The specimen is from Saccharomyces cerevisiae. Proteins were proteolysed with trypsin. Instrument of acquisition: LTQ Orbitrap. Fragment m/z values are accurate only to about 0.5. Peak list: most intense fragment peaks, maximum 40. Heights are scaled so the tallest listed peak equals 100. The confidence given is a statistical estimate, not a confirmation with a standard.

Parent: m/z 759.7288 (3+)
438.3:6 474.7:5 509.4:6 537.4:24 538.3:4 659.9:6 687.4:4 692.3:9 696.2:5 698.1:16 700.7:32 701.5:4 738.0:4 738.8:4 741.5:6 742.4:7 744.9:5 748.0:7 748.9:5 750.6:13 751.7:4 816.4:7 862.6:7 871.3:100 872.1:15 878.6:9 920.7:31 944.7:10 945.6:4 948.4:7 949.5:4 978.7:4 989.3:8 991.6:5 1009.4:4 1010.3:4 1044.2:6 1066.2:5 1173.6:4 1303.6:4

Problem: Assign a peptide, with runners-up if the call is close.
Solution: SVNHVPEDILNDKELNEAIK
Conf.: almost certain, 99%

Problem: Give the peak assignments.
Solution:
y6 687.4
y7 816.4
y8 944.7
y10 1173.6
y12^2+ 700.7
y15^2+ 871.3
y16^2+ 920.7
y17^2+ 989.3
y18^3+ 698.1
b4 438.3
b5 537.4
b8 878.6
b9 991.6
b19^2+ 1066.2
a5 509.4
b5 isotope 538.3
y8 isotope 945.6

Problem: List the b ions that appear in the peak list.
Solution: b4, b5, b8, b9 and b19.

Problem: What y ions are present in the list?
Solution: y6, y7, y8, y10, y12, y15, y16, y17 and y18.

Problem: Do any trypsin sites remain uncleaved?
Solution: 1: after K13.